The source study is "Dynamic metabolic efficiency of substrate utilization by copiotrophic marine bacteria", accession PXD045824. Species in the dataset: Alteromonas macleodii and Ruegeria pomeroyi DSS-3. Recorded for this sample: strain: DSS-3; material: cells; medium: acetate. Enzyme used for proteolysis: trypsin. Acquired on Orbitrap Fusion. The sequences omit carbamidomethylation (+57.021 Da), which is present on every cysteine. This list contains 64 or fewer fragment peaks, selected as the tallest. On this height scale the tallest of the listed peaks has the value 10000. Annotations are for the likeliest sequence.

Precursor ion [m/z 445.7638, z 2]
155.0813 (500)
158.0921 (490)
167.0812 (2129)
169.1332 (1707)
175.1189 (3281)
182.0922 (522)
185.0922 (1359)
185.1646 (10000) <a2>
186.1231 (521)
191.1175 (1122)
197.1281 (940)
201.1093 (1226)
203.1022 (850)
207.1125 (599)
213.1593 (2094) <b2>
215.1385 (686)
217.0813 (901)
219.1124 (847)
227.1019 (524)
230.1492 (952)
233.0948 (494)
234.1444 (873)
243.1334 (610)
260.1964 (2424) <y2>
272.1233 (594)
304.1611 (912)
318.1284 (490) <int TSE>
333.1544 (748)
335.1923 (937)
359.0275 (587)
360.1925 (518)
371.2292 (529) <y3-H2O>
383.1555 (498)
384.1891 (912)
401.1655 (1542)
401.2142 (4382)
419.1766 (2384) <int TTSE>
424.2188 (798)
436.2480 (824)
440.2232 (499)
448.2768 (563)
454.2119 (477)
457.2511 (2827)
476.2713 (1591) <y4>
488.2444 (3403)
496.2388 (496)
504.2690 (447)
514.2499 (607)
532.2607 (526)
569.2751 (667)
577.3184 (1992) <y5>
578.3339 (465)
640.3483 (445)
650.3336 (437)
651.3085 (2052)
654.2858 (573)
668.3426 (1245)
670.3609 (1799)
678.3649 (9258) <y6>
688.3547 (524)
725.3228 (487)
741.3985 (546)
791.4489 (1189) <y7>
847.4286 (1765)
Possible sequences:
1) VITTSEIK (confidence 99%)
Modified residues: none
Error: +1.1 ppm
Explained intensity: 37%
Backbone bonds with an ion: 5 of 7
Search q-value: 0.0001
Taxon: Ruegeria pomeroyi
Neutral mass: 889.513 Da
Another precursor seems to contribute: EMTKPVYSPER, 3+, precursor 446.22. Ions: y1 175.1189, y2 304.1611, y3 401.2142, y4 488.2444, y5 651.3085, y7 847.4286